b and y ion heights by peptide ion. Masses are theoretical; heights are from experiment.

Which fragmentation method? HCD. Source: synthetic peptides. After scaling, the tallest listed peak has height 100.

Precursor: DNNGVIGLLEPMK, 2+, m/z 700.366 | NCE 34
147.113	13	y1
230.077	26	b2
278.153	9	y2
344.120	6	b3
375.206	100	y3
401.142	37	b4
500.210	7	b5
504.249	15	y4
613.294	1	b6
617.333	12	y5
730.417	7	y6
787.438	57	y7
896.484	1	b9
900.522	76	y8
999.591	11	y9
1056.612	15	y10
1170.655	6	y11

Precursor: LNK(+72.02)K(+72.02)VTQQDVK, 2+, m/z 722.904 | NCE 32
147.113	55	y1
228.134	29	b2
246.181	41	y2
361.208	24	y3
409.224	3	y7++
428.250	89	b3
489.267	22	y4
509.282	6	y8++
542.803	1	b8++
609.340	45	y9++
617.325	23	y5
628.366	22	b4
649.851	2	b10++
666.362	14	y10++
718.373	100	y6
727.435	8	b5
817.441	100	y7
956.541	2	b7
1017.557	77	y8
1084.600	1	b8
1199.627	2	b9
1217.674	22	y9
1298.695	1	b10
1331.717	4	y10

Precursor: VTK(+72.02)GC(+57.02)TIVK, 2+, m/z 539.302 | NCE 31
147.113	100	y1
201.123	92	b2
246.181	51	y2
359.265	15	y3
401.239	6	b3
458.261	16	b4
460.313	19	y4
618.292	1	b5
677.365	18	y6
719.339	3	b6
877.481	1	y7

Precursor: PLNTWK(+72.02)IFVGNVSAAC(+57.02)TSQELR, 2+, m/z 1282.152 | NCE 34
175.119	64	y1
211.144	56	b2
288.203	45	y2
325.187	100	b3
426.235	77	b4
545.304	13	y4
612.314	39	b5
632.336	20	y5
733.384	21	y6
812.430	72	b6
925.514	49	b7
1072.583	17	b8
1171.651	12	b9
1392.654	42	y13

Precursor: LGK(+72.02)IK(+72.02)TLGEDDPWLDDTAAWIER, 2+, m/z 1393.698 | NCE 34
175.119	25	y1
304.162	7	y2
371.229	100	b3
417.246	14	y3
484.313	16	b4
603.325	15	y4
674.362	17	y5
745.399	9	y6
846.447	20	y7
961.474	19	y8
1076.501	14	y9
1185.579	7	b20++
1189.585	8	y10
1472.717	68	y12
1587.744	7	y13
1702.771	8	y14
1888.835	9	y16

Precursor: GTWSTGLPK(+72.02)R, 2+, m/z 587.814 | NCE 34
159.076	10	b2
175.119	26	y1
345.156	2	b3
375.235	1	y2
432.188	2	b4
472.288	74	y3
585.372	16	y4
642.393	77	y5
743.441	66	y6
830.473	100	y7
1000.510	1	b9
1016.552	13	y8

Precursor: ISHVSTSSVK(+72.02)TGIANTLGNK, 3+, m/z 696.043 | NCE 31
147.113	38	y1
201.123	19	b2
216.134	17	y4++
261.156	36	y2
318.177	30	y3
338.182	31	b3
415.740	5	y8++
437.251	37	b4
444.251	9	y9++
494.775	10	y10++
524.283	18	b5
532.309	20	y5
549.793	14	b10++
594.833	11	y11++
600.317	10	b11++
625.330	18	b6
628.828	1	b12++
646.352	30	y6
685.370	4	b13++
712.362	7	b7
717.389	92	y7
731.399	17	y14++
799.394	30	b8
828.434	4	b16++
830.473	56	y8
887.495	79	y9
898.463	19	b9
943.503	7	y18++
970.508	6	b19++
988.542	100	y10
1098.579	14	b10
1188.658	13	y11
1199.627	1	b11
1256.648	16	b12
1287.727	2	y12

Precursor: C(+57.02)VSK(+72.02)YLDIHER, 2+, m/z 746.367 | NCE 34
175.119	63	y1
304.162	11	y2
441.220	25	y3
554.305	47	y4
616.817	5	y9++
669.331	28	y5
782.416	35	y6
945.479	74	y7
1145.595	23	y8
1188.572	6	b9
1232.627	100	y9

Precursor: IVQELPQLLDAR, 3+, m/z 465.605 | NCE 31
175.119	19	y1
181.095	3	y3++
213.160	14	b2
237.637	5	y4++
246.156	100	y2
294.179	5	y5++
341.218	12	b3
361.183	37	y3
406.735	21	y7++
463.277	3	y8++
470.261	42	b4
474.267	49	y4
583.345	26	b5
587.351	46	y5
641.362	1	y11++
680.398	3	b6
715.410	10	y6
808.456	2	b7
812.462	24	y7
921.540	1	b8
925.547	3	y8
1054.589	2	y9

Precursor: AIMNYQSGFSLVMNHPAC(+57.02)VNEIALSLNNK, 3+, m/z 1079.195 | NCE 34
147.113	25	y1
185.128	100	b2
261.156	50	y2
316.169	16	b3
375.199	67	y3
488.283	40	y4
575.315	83	y5
593.275	23	b5
688.399	51	y6
759.436	52	y7
1115.605	20	y10
1542.794	84	y14
1679.853	24	y15

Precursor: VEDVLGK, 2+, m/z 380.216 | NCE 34
147.113	99	y1
204.134	100	y2
229.118	17	b2
317.218	75	y3
344.145	44	b3
416.287	21	y4
443.214	2	b4
531.314	27	y5
660.356	32	y6

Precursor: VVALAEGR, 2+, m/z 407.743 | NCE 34
175.119	23	y1
199.144	26	b2
232.140	22	y2
270.181	8	b3
273.156	1	y5++
361.183	6	y3
432.220	23	y4
545.304	21	y5
616.341	100	y6
715.410	12	y7

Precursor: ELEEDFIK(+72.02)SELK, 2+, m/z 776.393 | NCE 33
147.113	26	y1
243.134	43	b2
260.197	32	y2
372.177	9	b3
389.239	11	y3
395.239	2	y6++
476.271	71	y4
676.388	100	y5
763.314	4	b6
789.472	51	y6
936.540	37	y7
1051.567	50	y8
1180.610	46	y9
1309.652	37	y10

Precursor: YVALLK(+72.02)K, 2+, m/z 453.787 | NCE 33
147.113	10	y1
263.139	34	b2
334.176	9	b3
347.229	80	y2
460.313	44	y3
573.397	20	y4
644.434	100	y5
743.503	16	y6